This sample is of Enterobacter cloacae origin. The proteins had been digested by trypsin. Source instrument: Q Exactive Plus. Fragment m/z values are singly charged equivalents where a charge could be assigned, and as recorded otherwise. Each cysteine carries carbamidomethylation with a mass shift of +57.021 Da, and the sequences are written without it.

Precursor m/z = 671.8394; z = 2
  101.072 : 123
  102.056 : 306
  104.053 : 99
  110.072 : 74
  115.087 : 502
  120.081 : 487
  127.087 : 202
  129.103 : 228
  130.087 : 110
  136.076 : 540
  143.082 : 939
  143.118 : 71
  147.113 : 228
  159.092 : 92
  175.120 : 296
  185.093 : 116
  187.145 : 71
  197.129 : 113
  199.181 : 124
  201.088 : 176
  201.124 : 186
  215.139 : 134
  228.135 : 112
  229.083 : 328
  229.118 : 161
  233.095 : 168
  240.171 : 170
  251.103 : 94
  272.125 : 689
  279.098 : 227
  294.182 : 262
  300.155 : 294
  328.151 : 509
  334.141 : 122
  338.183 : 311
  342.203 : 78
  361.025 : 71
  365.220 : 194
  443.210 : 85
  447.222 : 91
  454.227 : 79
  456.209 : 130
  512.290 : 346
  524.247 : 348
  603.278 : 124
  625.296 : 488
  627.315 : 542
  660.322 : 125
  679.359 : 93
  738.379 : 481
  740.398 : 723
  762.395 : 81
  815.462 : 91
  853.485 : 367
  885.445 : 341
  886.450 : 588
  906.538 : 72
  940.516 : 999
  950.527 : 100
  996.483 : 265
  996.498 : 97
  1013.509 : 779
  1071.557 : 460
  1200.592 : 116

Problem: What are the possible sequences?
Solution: AAEMSLIDFAFK 99%

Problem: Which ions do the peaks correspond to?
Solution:
147.113 y1
294.182 y2
365.220 y3
512.290 y4
627.315 y5
740.398 y6
853.485 y7
940.516 y8
1071.557 y9
1200.592 y10
143.082 b2
272.125 b3
603.278 b6
129.103 y1-H2O
130.087 y1-NH3
115.087 a2
201.088 internal AE
201.124 internal SL
229.118 internal ID
334.141 internal DFA
342.203 internal LID
447.222 internal IDFA
102.056 immonium E
104.053 immonium M
120.081 immonium F

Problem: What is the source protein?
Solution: Anaerobic C4-dicarboxylate transporter DcuC (DN595_19860, A0AB37VDI3), residues 187 to 198; the same sequence is also encoded elsewhere (other genes: 6).

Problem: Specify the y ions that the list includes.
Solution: y1, y2, y3, y4, y5, y6, y7, y8, y9 and y10.

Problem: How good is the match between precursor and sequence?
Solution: m/z calculated: 671.8392. Resulting error: +0.3 ppm.